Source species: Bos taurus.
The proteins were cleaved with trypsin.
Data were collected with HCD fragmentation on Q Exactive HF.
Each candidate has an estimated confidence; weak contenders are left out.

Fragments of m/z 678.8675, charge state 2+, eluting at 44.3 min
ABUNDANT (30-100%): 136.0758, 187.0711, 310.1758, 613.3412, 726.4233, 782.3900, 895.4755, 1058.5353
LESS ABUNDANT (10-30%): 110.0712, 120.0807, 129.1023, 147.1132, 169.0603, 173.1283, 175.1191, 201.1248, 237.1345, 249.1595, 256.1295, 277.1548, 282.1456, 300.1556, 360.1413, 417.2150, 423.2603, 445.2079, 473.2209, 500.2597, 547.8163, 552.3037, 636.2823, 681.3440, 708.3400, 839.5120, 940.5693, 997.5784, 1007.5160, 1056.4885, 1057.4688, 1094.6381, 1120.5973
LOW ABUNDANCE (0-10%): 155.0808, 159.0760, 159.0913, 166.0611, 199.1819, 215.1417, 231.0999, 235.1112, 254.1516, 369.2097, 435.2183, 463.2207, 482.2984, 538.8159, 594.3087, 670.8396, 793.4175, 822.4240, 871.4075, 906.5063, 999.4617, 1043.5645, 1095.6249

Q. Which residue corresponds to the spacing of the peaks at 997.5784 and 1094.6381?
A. The gap is 97.0597, which matches proline (P), residue mass 97.0528.

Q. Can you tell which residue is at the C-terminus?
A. Arginine (R).

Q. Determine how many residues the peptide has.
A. The peptide is 12 residues long.

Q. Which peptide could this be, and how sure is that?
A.
1. FDPGTLLLSTHR	firm

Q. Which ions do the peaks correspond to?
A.
y5	613.3412
y6	726.4233
y1	175.1191
y10^2+	547.8163
y4	500.2597
y7	839.5120
imm(F)	120.0807
y10	1094.6381
internal-PGT	256.1295
imm(H)	110.0712
y9	997.5784
y8	940.5693
y10-H2O^2+	538.8159
a2	235.1112
internal-PGTLL	482.2984
Likely interfering peptide: EGLYITEEIYK, charge 2, m/z 679.34; its peaks: y1 147.1132, b2 187.0711, b3 300.1556, y2 310.1758, y3 423.2603, b4 463.2207, y4 552.3037, y5 681.3440, y6 782.3900, y7 895.4755, y8 1058.5353